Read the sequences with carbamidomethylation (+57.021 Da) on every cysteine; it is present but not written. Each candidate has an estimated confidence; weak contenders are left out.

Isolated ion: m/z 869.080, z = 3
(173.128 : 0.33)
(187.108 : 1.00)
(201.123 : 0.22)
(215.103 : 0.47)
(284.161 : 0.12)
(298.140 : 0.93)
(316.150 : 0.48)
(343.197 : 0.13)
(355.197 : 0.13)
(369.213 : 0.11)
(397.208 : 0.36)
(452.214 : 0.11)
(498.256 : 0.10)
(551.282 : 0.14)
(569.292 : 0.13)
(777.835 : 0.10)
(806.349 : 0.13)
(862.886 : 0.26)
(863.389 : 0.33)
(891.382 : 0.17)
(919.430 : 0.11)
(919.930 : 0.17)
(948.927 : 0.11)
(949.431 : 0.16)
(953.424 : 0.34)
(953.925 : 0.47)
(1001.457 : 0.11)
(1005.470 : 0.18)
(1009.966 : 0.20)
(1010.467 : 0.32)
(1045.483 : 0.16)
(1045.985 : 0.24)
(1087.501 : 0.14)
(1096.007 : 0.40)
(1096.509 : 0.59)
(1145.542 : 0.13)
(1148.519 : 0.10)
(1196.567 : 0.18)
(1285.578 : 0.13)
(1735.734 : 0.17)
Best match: DVTVTAIGIGDMFHEKHESENLY (90%)
Modifications: none; Explained intensity: 76%; Backbone bonds with an ion: 10 of 22; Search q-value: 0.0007; Protein match: Collagen alpha-2(VI) chain (COL6A2, P12110); Protein's organism: Homo sapiens; Measured neutral mass: 2604.218 Da; Cleavage: one end was not made by the enzyme; Order taken from the database: D1-V2, G8-I9, G10-F13, E15-K16, H17-Y23
Peak assignments: 891.38 y7, 1148.52 y9, 1285.58 y10, 1735.73 y14, 953.42 y16++, 1009.97 y17++, 1045.48 y18++, 1096.01 y19++, 1145.54 y20++, 215.10 b2, 316.15 b3, 1087.50 y19-NH3++, 298.14 b3-H2O, 397.21 b4-H2O, 498.26 b5-H2O, 569.29 b6-H2O, 187.11 a2, 173.13 int. VT-CO, 201.12 int. VT, 343.20 int. TAIG, 953.93 y16++ M+1, 1010.47 y17++ M+1, 1045.99 y18++ M+1, 1096.51 y19++ M+1

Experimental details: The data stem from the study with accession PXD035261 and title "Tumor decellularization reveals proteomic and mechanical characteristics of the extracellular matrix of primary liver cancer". Organism: Homo sapiens. The digest was prepared with trypsin. For these measurements the instrument was Orbitrap Fusion Lumos and fragmentation was done by HCD.